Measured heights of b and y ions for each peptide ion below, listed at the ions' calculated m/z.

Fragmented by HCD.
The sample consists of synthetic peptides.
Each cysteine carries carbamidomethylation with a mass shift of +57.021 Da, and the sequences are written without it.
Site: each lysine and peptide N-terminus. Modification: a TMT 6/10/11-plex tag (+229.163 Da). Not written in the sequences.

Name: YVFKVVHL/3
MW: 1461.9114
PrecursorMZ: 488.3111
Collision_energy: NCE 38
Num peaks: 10
132.102 20 y1
269.161 290 y2
368.229 20 y3
393.234 70 b1
492.302 130 b2
498.818 959 b4++
548.352 999 b5++
597.886 519 b6++
639.370 30 b3
666.416 10 b7++

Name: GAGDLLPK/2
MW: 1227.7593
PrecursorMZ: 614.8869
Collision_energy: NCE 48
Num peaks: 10
287.192 120 b1
358.229 70 b2
376.276 150 y1
415.250 50 b3
473.328 519 y2
530.277 999 b4
586.413 30 y3
643.361 230 b5
699.497 10 y4
756.445 60 b6

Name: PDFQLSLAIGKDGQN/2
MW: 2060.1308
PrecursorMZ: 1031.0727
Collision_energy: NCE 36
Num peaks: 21
133.061 10 y1
442.250 829 b2
589.318 200 b3
717.377 370 b4
790.426 50 y5
814.992 120 b11++
830.461 270 b5
847.447 280 y6
872.506 430 b12++
901.017 60 b13++
917.493 190 b6
960.531 130 y7
965.046 160 b14++
1030.577 270 b7
1031.568 999 y8
1101.614 220 b8
1144.652 40 y9
1214.698 140 b9
1231.684 80 y10
1271.720 20 b10
1344.768 30 y11

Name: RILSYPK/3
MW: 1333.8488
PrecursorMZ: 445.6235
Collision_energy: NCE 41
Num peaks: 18
193.639 230 b1++
237.168 240 y2++
250.181 40 b2++
306.723 50 b3++
350.239 130 b4++
376.276 599 y1
386.271 150 b1
431.771 50 b5++
473.328 999 y2
480.297 40 b6++
499.355 30 b2
612.439 50 b3
636.392 50 y3
699.471 120 b4
723.424 60 y4
836.508 30 y5
862.535 60 b5
949.592 20 y6

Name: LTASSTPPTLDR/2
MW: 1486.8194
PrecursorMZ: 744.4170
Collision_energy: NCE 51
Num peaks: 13
175.119 999 y1
290.146 80 y2
343.254 539 b1
403.230 60 y3
444.302 420 b2
487.251 30 y9++
504.278 30 y4
515.339 340 b3
601.330 50 y5
602.371 310 b4
689.403 150 b5
698.383 110 y6
790.451 40 b6

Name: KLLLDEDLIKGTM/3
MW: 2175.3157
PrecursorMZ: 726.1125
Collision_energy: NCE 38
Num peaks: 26
150.058 30 y1
251.106 10 y2
294.218 110 b1++
350.760 250 b2++
407.302 440 b3++
463.844 170 b4++
521.357 669 b5++
585.879 120 b6++
587.428 70 b1
643.392 999 b7++
665.385 340 y4
699.934 260 b8++
756.476 100 b9++
778.469 170 y5
813.596 40 b3
891.553 130 y6
926.680 20 b4
1006.580 60 y7
1041.707 50 b5
1135.623 90 y8
1250.650 60 y9
1285.777 70 b7
1363.734 30 y10
1398.861 40 b8
1476.818 20 y11
1511.945 20 b9